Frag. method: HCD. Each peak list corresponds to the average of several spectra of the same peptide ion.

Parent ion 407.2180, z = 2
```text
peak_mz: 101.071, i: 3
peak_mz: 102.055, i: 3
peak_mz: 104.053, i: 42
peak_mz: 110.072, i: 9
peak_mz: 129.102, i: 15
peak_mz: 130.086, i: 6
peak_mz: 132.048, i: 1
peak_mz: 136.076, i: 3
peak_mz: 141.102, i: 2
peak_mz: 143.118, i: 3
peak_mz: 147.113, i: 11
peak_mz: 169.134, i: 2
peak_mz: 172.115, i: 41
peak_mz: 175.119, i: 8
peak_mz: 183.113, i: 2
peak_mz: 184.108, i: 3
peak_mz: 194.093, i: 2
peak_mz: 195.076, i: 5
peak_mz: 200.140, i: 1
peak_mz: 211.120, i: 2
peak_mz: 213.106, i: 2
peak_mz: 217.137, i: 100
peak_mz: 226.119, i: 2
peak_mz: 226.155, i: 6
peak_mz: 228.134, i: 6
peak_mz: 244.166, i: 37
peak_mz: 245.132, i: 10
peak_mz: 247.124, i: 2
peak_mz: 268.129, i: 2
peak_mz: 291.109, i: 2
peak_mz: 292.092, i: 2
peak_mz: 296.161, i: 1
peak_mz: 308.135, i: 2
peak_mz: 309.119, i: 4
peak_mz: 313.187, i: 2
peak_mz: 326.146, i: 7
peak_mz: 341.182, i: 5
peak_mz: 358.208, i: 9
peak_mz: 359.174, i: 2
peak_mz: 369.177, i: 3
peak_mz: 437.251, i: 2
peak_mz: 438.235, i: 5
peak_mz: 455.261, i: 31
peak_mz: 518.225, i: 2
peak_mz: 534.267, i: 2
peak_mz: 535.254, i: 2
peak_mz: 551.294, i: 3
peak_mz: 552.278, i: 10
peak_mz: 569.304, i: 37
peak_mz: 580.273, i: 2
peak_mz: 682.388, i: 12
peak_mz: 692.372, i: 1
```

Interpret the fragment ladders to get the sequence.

The neutral mass calculated from the precursor m/z 407.2180 and charge 2+ is 812.421 Da.

y ladder as read from the C-terminus, with water plus a proton (19.018) as the base:
y1 147.113: +128.095 = K
y2 244.166: +97.053 = P
y3 358.208: +114.042 = N
y4 455.261: +97.053 = P
y5 569.304: +114.043 = N
y6 682.388: +113.084 = L/I
How far from the last y ion to MH+? 131.04 = M

b ions read from the N-terminal end; the starting point is a proton (1.007):
b2 245.132: +244.125 = tentatively F + P, or L/I + M, order unknown
b3 359.174: +114.042 = N

The peptide MINPNPK is the match, with a theoretical mass of 812.421 Da. Telling L from I takes more than these masses.

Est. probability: 0.99
Labelled peaks: 217.137 (a2), 104.053 (imm M), 569.304 (y5), 244.166 (y2), 455.261 (y4), 129.102 (y1-H2O), 682.388 (y6), 147.113 (y1), 245.132 (b2), 358.208 (y3), 326.146 (internal NPN), 228.134 (y4++), 226.155 (y2-H2O), 130.086 (y1-NH3), 341.182 (y3-NH3), 438.235 (y4-NH3), 359.174 (b3), 437.251 (y4-H2O)